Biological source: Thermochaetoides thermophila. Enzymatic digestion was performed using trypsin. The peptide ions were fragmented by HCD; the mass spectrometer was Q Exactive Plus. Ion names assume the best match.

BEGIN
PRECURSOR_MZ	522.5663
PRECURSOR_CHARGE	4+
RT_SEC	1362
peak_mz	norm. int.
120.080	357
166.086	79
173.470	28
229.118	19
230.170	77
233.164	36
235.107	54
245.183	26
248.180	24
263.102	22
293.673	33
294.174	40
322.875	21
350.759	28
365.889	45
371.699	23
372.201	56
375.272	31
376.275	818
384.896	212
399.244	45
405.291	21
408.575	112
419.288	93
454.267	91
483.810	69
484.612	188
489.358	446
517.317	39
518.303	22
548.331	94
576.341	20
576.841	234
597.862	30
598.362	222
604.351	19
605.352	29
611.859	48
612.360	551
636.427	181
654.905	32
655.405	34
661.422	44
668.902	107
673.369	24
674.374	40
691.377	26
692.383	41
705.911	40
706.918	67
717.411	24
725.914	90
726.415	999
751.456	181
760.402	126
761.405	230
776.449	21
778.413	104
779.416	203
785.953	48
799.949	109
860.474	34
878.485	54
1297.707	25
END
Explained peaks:
120.080  imm. F
229.118  internal LD
230.170  whole tag
235.107  internal DF-CO
245.183  y2++
263.102  internal DF
322.875  b4+++
350.759  b2++
365.889  b5+++
376.275  y1
384.896  b6+++
408.575  b7+++
419.288  b3++
483.810  b4++
484.612  b9+++
489.358  y2
548.331  b5++
576.841  b6++
612.360  b7++
636.427  y3
668.902  b8++
717.411  b9-H2O++
726.415  b9++
751.456  y4
799.949  b10++
Proposed peptides:
1. [TMT6plex]-IK[TMT6plex]HEEGALDFLK[TMT6plex]	very high
Formula: C88[13C]12H162N19[15N]3O25 | Matched intensity: 70% | Source protein: Trehalase (CTHT_0062430, G0SE50) | Position in protein: 369-380 | Species: Chaetomium thermophilum | Order taken from the database: I1-K2